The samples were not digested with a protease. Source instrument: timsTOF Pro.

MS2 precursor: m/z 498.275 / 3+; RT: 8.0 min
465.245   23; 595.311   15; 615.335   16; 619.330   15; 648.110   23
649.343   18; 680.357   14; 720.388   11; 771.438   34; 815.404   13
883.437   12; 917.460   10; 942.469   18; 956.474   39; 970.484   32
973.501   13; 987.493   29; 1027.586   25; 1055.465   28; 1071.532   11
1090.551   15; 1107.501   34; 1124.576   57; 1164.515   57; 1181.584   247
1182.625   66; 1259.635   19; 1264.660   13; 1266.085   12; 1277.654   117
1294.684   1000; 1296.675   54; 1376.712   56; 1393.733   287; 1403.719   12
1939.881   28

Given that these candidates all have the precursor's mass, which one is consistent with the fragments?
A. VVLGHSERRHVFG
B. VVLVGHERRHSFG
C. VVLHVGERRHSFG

A, VVLGHSERRHVFG. b and y ions matched in the spectrum: 7 for A, 3 for B and 3 for C.

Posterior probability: 0.99
Fragment assignments: {"615.335": "y5", "771.438": "y6", "883.437": "y7-NH3", "970.484": "y8-NH3", "987.493": "y8", "1124.576": "y9", "1181.584": "y10", "1277.654": "y11-NH3", "1294.684": "y11", "1376.712": "y12-NH3", "1393.733": "y12"}